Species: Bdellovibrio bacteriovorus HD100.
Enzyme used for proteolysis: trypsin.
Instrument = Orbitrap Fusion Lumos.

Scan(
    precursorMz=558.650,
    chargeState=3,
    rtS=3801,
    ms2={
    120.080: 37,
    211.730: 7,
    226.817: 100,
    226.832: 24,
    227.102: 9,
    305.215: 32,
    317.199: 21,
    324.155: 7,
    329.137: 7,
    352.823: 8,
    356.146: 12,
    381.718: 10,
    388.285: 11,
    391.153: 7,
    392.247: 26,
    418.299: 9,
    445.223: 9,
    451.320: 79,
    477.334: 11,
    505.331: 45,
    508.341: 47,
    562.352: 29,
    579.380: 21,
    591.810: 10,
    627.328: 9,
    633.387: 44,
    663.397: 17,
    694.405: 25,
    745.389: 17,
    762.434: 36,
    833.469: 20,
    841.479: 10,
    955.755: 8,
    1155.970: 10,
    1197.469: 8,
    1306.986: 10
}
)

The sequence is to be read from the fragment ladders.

At charge 3+, a precursor m/z of 558.650 gives a neutral mass of 1672.928 Da.

Stepping through the y ions from the C-terminus, beginning from water plus a proton (19.018):
y1 451.320: +432.302 = K(+304.21)
y2 579.380: +128.060 = Q
y3 694.405: +115.025 = D
y4 841.479: +147.074 = F
From the final y ion to the whole peptide (MH+): 832.46 = residues left unassigned

b ions read from the N-terminal end; the starting point is a proton (1.007):
b1 392.247: +391.240 = S with the terminal +304.21
b2 505.331: +113.084 = L/I
b3 633.387: +128.056 = Q
b4 762.434: +129.047 = E
b5 833.469: +71.035 = A

Matched peptide: [+304.2071]-SIQEAFDQK[+304.2071]. Calculated mass: 1672.928 Da. The masses do not tell L from I, so that choice is not read from the ladders.

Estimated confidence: firm
Identified fragments: y1 451.320, y2 579.380, y3 694.405, y4 841.479, b1 392.247, b2 505.331, b3 633.387, b4 762.434, b5 833.469, y2-NH3 562.352, a2 477.334, immonium F 120.080, intact tag 305.215